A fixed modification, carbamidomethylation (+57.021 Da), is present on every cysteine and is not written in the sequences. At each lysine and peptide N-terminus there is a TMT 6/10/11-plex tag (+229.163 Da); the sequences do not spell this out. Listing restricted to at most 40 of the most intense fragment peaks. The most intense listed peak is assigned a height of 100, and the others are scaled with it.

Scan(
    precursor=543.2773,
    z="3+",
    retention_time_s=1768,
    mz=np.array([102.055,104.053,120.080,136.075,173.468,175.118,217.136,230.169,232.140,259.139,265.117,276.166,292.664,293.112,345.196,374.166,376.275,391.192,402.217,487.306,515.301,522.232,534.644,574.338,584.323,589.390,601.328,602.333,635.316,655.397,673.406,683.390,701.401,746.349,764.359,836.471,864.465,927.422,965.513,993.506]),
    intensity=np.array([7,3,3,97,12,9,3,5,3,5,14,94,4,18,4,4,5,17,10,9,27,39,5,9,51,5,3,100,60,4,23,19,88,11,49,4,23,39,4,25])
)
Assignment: DGLSVYELMDTR (firm, 99%)
PTMs: only the fixed ones
Chemical formula: C67[13C]4H115N16[15N]O24S
Cleavages seen: 11 of 11
Protein match: Inosine-5'-monophosphate dehydrogenase (CTHT_0060430, G0SF13)
Protein's organism: Chaetomium thermophilum
Measured neutral mass: 1626.810 Da
Order taken from the database: none
Peaks accounted for: 102.055 -> immonium E; 104.053 -> immonium M; 136.075 -> immonium Y; 175.118 -> y1; 230.169 -> cleaved tag; 259.139 -> y2-NH3; 265.117 -> int(YE-CO); 276.166 -> y2; 293.112 -> int(YE); 345.196 -> b1; 374.166 -> y3-NH3; 391.192 -> y3; 402.217 -> b2; 487.306 -> a3; 515.301 -> b3; 522.232 -> y4; 574.338 -> a4; 584.323 -> b4-H2O; 602.333 -> b4; 635.316 -> y5; 673.406 -> a5; 683.390 -> b5-H2O; 701.401 -> b5; 746.349 -> y6-H2O; 764.359 -> y6; 836.471 -> a6; 864.465 -> b6; 927.422 -> y7; 965.513 -> a7; 993.506 -> b7

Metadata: The analysed material came from Thermochaetoides thermophila. The sample: strain: CGMCC 3.17990; material: mycelium; medium: CCM medium; time: 3 days growth; temperature: 30, 50 and 55 °C mixed in one TMT set; fraction: 11. Proteolytic enzyme: trypsin. These are HCD spectra acquired on Q Exactive Plus.